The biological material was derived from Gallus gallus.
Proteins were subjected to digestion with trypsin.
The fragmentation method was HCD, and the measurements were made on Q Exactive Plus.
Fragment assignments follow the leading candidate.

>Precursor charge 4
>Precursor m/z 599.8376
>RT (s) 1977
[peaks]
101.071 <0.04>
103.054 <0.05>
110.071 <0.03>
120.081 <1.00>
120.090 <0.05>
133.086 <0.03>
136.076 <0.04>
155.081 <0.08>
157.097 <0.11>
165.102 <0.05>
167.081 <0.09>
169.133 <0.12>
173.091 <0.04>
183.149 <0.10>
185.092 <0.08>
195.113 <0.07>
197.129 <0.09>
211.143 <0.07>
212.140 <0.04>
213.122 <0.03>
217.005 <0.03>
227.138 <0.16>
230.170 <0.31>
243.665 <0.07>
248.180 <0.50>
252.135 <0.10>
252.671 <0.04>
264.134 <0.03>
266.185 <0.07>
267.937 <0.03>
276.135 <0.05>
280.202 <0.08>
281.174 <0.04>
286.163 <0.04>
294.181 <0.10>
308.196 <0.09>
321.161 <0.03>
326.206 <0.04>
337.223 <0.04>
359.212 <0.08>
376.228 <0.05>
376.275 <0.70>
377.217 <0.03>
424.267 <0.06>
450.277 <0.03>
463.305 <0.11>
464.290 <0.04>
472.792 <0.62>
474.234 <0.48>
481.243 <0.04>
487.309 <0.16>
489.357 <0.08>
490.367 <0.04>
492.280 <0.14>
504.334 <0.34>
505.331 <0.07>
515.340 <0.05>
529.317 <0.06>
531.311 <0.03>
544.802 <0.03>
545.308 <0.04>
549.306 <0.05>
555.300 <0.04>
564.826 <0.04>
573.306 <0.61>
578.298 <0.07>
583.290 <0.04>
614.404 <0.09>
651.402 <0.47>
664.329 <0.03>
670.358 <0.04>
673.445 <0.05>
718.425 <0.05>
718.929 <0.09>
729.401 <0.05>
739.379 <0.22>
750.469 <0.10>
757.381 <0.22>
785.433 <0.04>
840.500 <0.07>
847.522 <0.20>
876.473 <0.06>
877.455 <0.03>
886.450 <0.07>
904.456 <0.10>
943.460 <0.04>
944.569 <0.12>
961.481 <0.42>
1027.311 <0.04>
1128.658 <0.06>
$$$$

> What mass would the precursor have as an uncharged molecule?
Evaluating 4 × (m/z − 1.00728) gives 2395.321 Da.

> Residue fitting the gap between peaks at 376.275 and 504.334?
Spacing 128.059 -> glutamine (Q), residue mass 128.059.

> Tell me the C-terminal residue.
K (lysine).

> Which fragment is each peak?
ion	m/z
y(1)	376.275
y(2)	504.334
y(2)^2+	252.671
y(3)	651.402
y(3)^2+	326.206
y(4)	750.469
y(5)	847.522
y(5)^2+	424.267
y(6)	944.569
y(6)^2+	472.792
y(8)	1128.658
y(8)^2+	564.826
y(11)^2+	718.425
b(1)	359.212
b(2)	474.234
b(3)	573.306
b(4)	670.358
b(5)	757.381
b(6)	904.456
b(7)	961.481
y(2)-17	487.309
b(3)-18	555.300
b(5)-18	739.379
b(6)-18	886.450
b(7)-18	943.460
a(3)	545.308
a(5)	729.401
int GP	155.081
int PS-28	157.097
int PS-18	167.081
int VP-28	169.133
int PL-28	183.149
int PS	185.092
int PP	195.113
int VP	197.129
int PL	211.143
int GPP	252.135
int FQ	276.135
int PPV	294.181
int PPL	308.196
int PPLPS	492.280
int PSFGPP	583.290
imm Q	101.071
imm F	120.081
intact tag	230.170
y(11)^2+ isotope	718.929

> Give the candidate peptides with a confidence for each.
(tmt)-EDVPSFGPPLPSPPVFQK(tmt)
Assignment confidence: almost certain, 99%
Alternative assignments: none

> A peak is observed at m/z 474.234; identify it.
Peak m/z 474.234 -> b(2): the first 2 residues (ED), charge 1+.